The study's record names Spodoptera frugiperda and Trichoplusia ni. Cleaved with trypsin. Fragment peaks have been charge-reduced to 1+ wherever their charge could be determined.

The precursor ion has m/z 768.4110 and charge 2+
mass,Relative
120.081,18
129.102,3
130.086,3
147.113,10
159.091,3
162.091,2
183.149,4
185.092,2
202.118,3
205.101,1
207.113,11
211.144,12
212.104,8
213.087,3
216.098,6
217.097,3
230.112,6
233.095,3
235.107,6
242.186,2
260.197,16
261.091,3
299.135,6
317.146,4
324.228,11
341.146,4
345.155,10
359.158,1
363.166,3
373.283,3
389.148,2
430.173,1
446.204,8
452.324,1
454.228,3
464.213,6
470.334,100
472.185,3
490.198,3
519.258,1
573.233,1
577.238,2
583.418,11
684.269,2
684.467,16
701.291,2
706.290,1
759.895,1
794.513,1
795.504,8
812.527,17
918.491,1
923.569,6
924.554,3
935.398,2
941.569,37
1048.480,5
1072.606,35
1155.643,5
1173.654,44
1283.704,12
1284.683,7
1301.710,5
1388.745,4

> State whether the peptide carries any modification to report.
The answer is no.

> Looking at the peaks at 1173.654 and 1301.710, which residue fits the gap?
The two peaks differ by 128.056; this matches glutamine (Q), residue mass 128.059.

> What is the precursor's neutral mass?
1534.807 Da, from (m/z − 1.00728) × 2.

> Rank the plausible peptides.
  FSQTMEQTLPLLK, 99%

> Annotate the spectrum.
147.113: y1
260.197: y2
373.283: y3
470.334: y4
583.418: y5
684.467: y6
812.527: y7
941.569: y8
1072.606: y9
1173.654: y10
1301.710: y11
1388.745: y12
235.107: b2
363.166: b3
464.213: b4
129.102: y1-H2O
130.086: y1-NH3
242.186: y2-H2O
452.324: y4-H2O
794.513: y7-H2O
795.504: y7-NH3
1155.643: y10-H2O
1283.704: y11-H2O
1284.683: y11-NH3
217.097: b2-H2O
345.155: b3-H2O
446.204: b4-H2O
577.238: b5-H2O
706.290: b6-H2O
935.398: b8-H2O
1048.480: b9-H2O
207.113: a2
759.895: precursor-NH3²⁺
183.149: internal-LP-CO
202.118: internal-QT-CO
205.101: internal-TM-CO
211.144: internal-LP
212.104: internal-QT-H2O
216.098: internal-SQ
230.112: internal-QT
233.095: internal-TM
261.091: internal-ME
299.135: internal-SQT-H2O
317.146: internal-SQT
324.228: internal-LPL
341.146: internal-EQT-H2O
359.158: internal-EQT
389.148: internal-MEQ
490.198: internal-QTME
120.081: imm F